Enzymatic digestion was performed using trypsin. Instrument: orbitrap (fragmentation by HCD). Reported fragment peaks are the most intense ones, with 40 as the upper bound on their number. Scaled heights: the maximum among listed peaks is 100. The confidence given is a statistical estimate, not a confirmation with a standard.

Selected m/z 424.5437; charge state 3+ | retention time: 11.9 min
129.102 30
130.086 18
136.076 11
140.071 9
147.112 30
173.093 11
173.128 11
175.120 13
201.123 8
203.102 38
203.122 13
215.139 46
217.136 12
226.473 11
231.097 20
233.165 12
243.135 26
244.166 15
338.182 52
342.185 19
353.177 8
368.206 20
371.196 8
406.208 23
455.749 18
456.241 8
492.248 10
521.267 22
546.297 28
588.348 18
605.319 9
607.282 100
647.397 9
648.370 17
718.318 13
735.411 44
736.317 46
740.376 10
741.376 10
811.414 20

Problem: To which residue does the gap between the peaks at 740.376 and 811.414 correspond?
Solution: The spacing of 71.038 matches alanine (A), whose residue mass is 71.037.

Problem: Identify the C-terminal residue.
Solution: Arginine [R].

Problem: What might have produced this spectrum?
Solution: TEMVAGHGGLSGR (prob. 99%)

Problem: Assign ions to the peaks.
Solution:
- 175.120: y1
- 546.297: y6
- 342.185: y7(2+)
- 740.376: y8
- 811.414: y9
- 406.208: y9(2+)
- 455.749: y10(2+)
- 521.267: y11(2+)
- 231.097: b2
- 203.102: a2

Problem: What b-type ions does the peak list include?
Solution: b2.